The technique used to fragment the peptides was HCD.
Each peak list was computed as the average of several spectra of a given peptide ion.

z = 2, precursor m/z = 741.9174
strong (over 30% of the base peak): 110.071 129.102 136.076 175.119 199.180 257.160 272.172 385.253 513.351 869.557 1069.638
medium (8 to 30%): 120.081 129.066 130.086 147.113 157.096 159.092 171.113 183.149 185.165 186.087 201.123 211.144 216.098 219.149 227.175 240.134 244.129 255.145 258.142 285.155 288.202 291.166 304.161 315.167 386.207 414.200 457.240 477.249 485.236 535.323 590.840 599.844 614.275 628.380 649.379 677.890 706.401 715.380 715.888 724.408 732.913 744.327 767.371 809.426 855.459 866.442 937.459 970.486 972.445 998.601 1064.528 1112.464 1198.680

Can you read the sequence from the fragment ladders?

The precursor, m/z 741.9174 with charge state 2+, has neutral mass 1481.820 Da.

y series, read from the C-terminus, starting from water plus a proton (19.018):
y1 175.119: +156.101 = R
y2 272.172: +97.053 = P
y3 385.253: +113.081 = L/I
y4 513.351: +128.098 = K
y5 628.380: +115.029 = D
y7 869.557: +241.177 = perhaps K + L/I (order unknown)
y8 998.601: +129.044 = E
y9 1069.638: +71.037 = A
y10 1198.680: +129.042 = E
Mass difference, last y ion to MH+: 284.15 = perhaps Q + R (order unknown)

The b series is read from the N-terminus and starts from a proton (1.007):
b(n) 129.066: +128.059 = perhaps Q, or A + G (order unknown)
b(n) 186.087: +57.021 = G
b(n) 285.155: +99.068 = V
b(n) 414.200: +129.045 = E
b(n) 485.236: +71.036 = A
b(n) 614.275: +129.039 = E
b(n) 855.459: +241.184 = perhaps K + L/I (order unknown)
b(n) 970.486: +115.027 = D

Reading, N- to C-terminus: {128.059}GVEAE{241.184}DKLPR (unresolved stretches are given as masses). L = Leu or Ile.

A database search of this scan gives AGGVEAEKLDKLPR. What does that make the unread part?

128.059: AG, 128.059 by calculation
241.184: KL, 241.179 by calculation
Total: 1481.820 Da calculated, 1481.820 Da from the precursor.

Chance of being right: 0.99
Matched peaks: 129.07 is b2; 129.10 is int(GV-28); 157.10 is int(GV); 175.12 is y1; 183.15 is int(LP-28); 186.09 is b3; 211.14 is int(LP); 240.13 is int(EK-18); 244.13 is int(DK); 255.15 is y2-17; 257.16 is a4; 258.14 is int(EK); 272.17 is y2; 285.16 is b4; 385.25 is y3; 386.21 is a5; 414.20 is b5; 457.24 is a6; 485.24 is b6; 513.35 is y4; 535.32 is y9^2+; 590.84 is y10-18^2+; 599.84 is y10^2+; 614.28 is b7; 628.38 is y5; 649.38 is y11^2+; 677.89 is y12^2+; 706.40 is y13^2+; 732.91 is prec-18^2+; 855.46 is b9; 869.56 is y7; 970.49 is b10; 998.60 is y8; 1069.64 is y9; 1198.68 is y10